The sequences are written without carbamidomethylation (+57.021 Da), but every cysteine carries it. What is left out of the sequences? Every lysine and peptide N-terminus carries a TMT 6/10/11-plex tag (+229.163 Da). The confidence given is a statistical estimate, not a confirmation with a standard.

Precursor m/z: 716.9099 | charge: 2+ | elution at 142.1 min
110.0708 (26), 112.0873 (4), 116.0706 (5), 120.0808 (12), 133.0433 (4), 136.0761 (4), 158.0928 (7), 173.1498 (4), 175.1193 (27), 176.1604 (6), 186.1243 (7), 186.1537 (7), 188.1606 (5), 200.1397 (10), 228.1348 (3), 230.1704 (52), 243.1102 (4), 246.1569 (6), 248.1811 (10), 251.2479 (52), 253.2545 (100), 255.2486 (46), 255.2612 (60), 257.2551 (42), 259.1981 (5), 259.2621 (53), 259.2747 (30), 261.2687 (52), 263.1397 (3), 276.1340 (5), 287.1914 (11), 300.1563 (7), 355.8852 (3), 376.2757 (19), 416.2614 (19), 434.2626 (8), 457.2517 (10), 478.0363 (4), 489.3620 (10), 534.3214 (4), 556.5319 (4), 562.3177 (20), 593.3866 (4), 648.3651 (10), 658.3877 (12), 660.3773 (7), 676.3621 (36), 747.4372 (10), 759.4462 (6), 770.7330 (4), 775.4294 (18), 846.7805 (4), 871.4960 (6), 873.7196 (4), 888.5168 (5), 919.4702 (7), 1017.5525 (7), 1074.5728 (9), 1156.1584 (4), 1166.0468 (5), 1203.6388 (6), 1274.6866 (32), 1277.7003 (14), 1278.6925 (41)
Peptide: GFQNVLEGLAR - 99%
Theoretical neutral mass: 1431.8037 Da
Matched intensity: 29%
Cleavages seen: 10 of 10
From protein: Peroxin-19 (MGAL_10B046529, A0A8B6H8H9)
Residues: 15-25
Species: Mytilus galloprovincialis
Measured neutral mass: 1431.805 Da
Peak identities: 175.1193 y1 | 246.1569 y2 | 416.2614 y4 | 658.3877 y6 | 871.4960 y8 | 287.1914 b1 | 434.2626 b2 | 562.3177 b3 | 676.3621 b4 | 775.4294 b5 | 888.5168 b6 | 1017.5525 b7 | 1074.5728 b8 | 158.0928 y1-NH3 | 259.1981 a1 | 534.3214 a3 | 648.3651 a4 | 747.4372 a5 | 300.1563 internal LEG | 112.0873 imm(R-NH3) | 120.0808 imm(F) | 230.1704 cleaved tag

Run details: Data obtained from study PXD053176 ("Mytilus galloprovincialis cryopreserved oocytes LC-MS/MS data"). The sample is from Mytilus galloprovincialis. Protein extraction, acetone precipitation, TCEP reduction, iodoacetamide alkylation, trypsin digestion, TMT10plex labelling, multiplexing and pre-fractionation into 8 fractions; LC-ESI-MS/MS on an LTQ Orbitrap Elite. Conditions of this sample: material: oocytes; multiplexed conditions: seawater control, DMSO 1.5 M, ethylene glycol 1.5 M, each cryoprotectant with flash freezing or monitored slow freezing; fraction: 6. Digest: trypsin. The peptides were measured on LTQ Orbitrap Elite.